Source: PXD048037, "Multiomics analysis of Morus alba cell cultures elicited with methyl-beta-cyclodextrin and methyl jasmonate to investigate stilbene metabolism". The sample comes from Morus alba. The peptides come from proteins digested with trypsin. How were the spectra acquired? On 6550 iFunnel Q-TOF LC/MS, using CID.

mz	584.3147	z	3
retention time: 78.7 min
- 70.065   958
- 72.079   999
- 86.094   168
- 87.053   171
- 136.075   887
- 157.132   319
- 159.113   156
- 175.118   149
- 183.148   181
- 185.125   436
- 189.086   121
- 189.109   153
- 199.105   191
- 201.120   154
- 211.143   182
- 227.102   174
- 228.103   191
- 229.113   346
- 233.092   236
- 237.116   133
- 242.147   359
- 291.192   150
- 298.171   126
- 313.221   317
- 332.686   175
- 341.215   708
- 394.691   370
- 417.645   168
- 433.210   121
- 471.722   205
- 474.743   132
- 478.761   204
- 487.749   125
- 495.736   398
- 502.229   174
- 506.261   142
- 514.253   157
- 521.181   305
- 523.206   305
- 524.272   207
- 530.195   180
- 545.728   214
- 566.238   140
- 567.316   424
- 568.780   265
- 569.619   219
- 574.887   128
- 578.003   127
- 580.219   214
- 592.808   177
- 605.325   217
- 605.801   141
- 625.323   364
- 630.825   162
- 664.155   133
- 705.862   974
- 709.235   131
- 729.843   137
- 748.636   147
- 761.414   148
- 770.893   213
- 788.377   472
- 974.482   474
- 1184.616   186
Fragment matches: y5 (625.323), y6 +Y (788.377), y6++ (394.691), y8 +SV (974.482), y8++ (487.749), y10 +PL (1184.616), y10++ (592.808), y12++ +PE (705.862), b2 +AI (185.125), b3 +G (242.147), b4 +V (341.215), b6 +PE (567.316), a2 (157.132), a4 (313.221), internal-PL-CO (183.148), internal-PE-CO (199.105), internal-LS (201.120), internal-PL (211.143), internal-PE (227.102), internal-PEPLS (524.272), imm. P (70.065), imm. V (72.079), imm. L/I (86.094), imm. Y (136.075)
Candidate sequences:
  AIGVPEPLSVYVDTYK [probable, 85%]
  none of these [outside chance, 15%]
Modifications: none
Theoretical neutral mass: 1749.9189 Da
Precursor mass error: +1.9 ppm
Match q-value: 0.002
Protein match: S-adenosylmethionine synthase (L484_022555, W9R8A3)
Termini: one end was not made by the enzyme